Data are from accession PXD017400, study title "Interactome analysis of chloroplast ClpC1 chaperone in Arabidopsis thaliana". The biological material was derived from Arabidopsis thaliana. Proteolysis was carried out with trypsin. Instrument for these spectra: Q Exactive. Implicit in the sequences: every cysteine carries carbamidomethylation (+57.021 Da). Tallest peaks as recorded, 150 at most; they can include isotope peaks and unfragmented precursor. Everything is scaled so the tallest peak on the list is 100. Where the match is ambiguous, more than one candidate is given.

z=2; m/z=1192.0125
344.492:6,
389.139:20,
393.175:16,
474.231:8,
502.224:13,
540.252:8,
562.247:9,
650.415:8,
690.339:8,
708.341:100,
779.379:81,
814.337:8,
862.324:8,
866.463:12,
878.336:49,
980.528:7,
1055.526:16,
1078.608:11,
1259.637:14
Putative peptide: (pyro)-QYNLDNM(ox)MDGFYIAPAFMDK, fair, 75%; alternatively (pyro)-QYNLDNMM(ox)DGFYIAPAFMDK, speculative, 15%
Precursor neutral mass: 2382.010 Da
Fragment assignments (best match): 389.139 (b3); 393.175 (y3); 502.224 (b4); 540.252 (y4); 690.339 (y6-H2O); 708.341 (y6); 779.379 (y7); 814.337 (b7-CH4SO); 878.336 (b7); 1055.526 (y9); 1259.637 (y11)